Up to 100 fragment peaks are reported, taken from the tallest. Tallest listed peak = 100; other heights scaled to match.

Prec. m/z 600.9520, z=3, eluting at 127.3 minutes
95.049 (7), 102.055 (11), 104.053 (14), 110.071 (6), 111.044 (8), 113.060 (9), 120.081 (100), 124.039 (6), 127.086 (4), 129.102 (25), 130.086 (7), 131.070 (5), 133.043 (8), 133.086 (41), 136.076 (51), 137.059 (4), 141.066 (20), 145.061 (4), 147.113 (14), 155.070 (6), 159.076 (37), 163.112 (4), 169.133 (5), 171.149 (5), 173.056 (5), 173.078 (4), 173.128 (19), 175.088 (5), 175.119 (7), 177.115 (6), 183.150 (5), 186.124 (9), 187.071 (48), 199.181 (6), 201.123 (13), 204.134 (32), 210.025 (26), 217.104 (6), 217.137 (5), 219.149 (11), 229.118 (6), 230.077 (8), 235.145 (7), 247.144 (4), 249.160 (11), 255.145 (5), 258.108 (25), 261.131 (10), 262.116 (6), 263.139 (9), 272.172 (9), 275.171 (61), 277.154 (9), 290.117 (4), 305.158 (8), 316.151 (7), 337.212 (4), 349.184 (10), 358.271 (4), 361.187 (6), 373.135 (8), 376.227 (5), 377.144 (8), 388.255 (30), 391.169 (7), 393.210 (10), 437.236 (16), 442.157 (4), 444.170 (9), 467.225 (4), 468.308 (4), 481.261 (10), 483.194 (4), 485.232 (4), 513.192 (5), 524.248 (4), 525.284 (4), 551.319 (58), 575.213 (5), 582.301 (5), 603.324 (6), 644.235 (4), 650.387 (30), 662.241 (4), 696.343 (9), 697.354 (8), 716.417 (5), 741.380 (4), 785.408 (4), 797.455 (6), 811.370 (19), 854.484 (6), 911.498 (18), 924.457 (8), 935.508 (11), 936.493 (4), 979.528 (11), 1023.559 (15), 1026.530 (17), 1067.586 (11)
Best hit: GEADAMSLDGGFVYIAGK [confident, 99%]
PTMs: none
Molecular formula: C79H121N19O27S
Monoisotopic mass: 1799.8400 Da
Precursor mass error: -3.2 ppm
Species: Homo sapiens
Precursor neutral mass: 1799.834 Da
Residues the ladder does not order: G1-E2
Peak assignments: 102.06 is imm(E), 104.05 is imm(M), 120.08 is imm(F), 129.10 is y1-H2O, 130.09 is y1-NH3, 136.08 is imm(Y), 145.06 is internal DG-CO, 147.11 is y1, 159.08 is a2, 173.06 is internal DG, 173.13 is internal SL-CO, 186.12 is y2-H2O, 187.07 is b2, 201.12 is internal SL, 204.13 is y2, 219.15 is internal FV-CO, 229.12 is internal LD, 230.08 is internal DGG, 235.15 is internal VY-CO, 247.14 is internal FV, 249.16 is internal YI-CO, 258.11 is b3, 262.12 is internal GGF, 263.14 is internal VY, 275.17 is y3, 277.15 is internal YI, 290.12 is internal AMS, 316.15 is internal SLD, 361.19 is internal GGFV, 373.14 is b4, 377.14 is internal DGGF, 388.26 is y4, 444.17 is b5, 467.23 is internal GFVY, 551.32 is y5, 575.21 is b6, 644.24 is b7-H2O, 650.39 is y6, 662.24 is b7, 797.46 is y7, 854.48 is y8, 911.50 is y9, 1026.53 is y10

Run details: The sample was obtained from Homo sapiens. Fragmentation was carried out by HCD.